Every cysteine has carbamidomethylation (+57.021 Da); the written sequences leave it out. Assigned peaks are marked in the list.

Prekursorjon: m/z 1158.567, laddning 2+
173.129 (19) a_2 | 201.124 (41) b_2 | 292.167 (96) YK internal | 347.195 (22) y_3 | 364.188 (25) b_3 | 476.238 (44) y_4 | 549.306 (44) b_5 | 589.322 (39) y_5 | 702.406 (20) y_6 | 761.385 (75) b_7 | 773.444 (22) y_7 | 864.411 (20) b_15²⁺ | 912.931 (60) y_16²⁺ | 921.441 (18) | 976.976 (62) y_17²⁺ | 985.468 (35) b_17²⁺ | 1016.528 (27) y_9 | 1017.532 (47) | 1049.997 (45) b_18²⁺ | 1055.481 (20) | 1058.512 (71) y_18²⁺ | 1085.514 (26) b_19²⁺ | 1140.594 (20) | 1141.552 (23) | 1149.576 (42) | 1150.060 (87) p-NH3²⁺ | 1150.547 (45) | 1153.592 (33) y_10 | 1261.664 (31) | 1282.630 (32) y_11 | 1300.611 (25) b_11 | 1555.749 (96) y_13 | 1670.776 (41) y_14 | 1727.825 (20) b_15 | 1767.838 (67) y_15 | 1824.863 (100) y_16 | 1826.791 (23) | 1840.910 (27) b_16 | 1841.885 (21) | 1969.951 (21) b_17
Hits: {"TVYKGPN[Deamidated]CIEHNEALLEEAK": "99%"}
PTMs: deamidation on N7
Theoretical neutral mass: 2315.1104 Da
Bonds covered: 16 of 19
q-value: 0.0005
Protein's organism: Homo sapiens
Precursor neutral mass: 2315.119 Da
Order taken from the database: T1-V2, C8-I9, N12-E13

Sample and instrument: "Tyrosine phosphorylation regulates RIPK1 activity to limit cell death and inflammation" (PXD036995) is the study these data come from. Species of origin: Homo sapiens. Conditions of this sample: strain: HEK293T; material: cells; genotype: overexpression of Flag-tagged human RIPK1; treatment: anti-Flag pull-down of Flag-RIPK1; extract: anti-Flag immunoprecipitate, in-gel tryptic digest. Protein digestion was performed with trypsin. Recorded with HCD fragmentation (instrument: Orbitrap Fusion).